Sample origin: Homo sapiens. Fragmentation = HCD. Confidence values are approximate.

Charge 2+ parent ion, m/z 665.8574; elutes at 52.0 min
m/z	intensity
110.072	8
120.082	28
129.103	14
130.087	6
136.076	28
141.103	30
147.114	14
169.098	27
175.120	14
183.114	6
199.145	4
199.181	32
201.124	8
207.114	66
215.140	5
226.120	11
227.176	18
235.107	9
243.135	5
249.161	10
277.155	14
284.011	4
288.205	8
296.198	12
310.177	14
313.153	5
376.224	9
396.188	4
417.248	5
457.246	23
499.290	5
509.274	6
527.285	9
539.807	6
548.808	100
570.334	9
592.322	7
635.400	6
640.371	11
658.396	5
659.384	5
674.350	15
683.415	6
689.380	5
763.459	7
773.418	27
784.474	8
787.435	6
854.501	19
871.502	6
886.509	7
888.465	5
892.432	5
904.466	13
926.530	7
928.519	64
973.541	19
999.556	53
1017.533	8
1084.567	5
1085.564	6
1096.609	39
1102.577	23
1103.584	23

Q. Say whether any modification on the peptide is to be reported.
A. None.

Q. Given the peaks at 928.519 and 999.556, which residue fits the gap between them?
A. With a residue mass of 71.037, alanine (A) matches the gap of 71.037.

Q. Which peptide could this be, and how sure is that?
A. SFPAGSTLIFYK, 99%

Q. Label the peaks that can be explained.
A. 147.114 = y1+, 310.177 = y2+, 457.246 = y3+, 570.334 = y4+, 683.415 = y5+, 871.502 = y7+, 928.519 = y8+, 999.556 = y9+, 1096.609 = y10+, 548.808 = y10++, 235.107 = b2+, 129.103 = y1-H2O+, 130.087 = y1-NH3+, 539.807 = y10-H2O++, 207.114 = a2+, 141.103 = int. PA-CO, 169.098 = int. PA, 199.181 = int. LI-CO, 215.140 = int. TL, 226.120 = int. PAG, 227.176 = int. LI, 313.153 = int. PAGS, 527.285 = int. PAGSTL, 120.082 = immonium F, 136.076 = immonium Y

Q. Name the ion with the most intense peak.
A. Identity of m/z 548.808: y10++ - the last 10 residues (PAGSTLIFYK), charge 2+.

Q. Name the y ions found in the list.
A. y1, y2, y3, y4, y5, y7, y8, y9 and y10.

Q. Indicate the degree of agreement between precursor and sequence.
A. Theory gives m/z 665.8557; the error is then +2.5 ppm.